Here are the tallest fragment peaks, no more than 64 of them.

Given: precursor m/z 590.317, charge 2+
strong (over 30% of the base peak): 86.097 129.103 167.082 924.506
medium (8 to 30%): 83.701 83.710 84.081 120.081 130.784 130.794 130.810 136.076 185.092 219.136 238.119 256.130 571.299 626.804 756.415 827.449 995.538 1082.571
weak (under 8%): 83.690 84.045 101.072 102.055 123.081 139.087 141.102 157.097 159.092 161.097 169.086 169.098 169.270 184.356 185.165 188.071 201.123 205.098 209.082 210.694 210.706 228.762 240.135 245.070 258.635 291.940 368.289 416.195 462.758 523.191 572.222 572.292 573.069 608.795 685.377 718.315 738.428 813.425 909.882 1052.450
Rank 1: PSAPAALRPNW (99%)
Modified residues: none
Theoretical neutral mass: 1178.6196 Da
Organism: Homo sapiens
Measured neutral mass: 1178.619 Da
Residues the ladder does not order: P9-N10
Labelled peaks:
924.506,y8
167.082,b2-H2O
86.097,imm L/I
238.119,b3-H2O
1082.571,y10
185.092,b2
995.538,y9
756.415,y6
827.449,y7
256.130,b3
572.292,y4
205.098,y1
141.102,int(AP-CO)
159.092,imm W
157.097,a2
685.377,y5
169.098,int(AP)
240.135,int(APA)
416.195,y3
462.758,y8^2

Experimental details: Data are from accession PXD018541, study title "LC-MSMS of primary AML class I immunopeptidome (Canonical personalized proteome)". This sample is of Homo sapiens origin. Sample details: material: leukemic blasts; clinical group: acute myeloid leukemia; extract: MHC class I peptides. The peptides under study were measured in the absence of a protease digestion step. Acquisition was done on Q Exactive HF.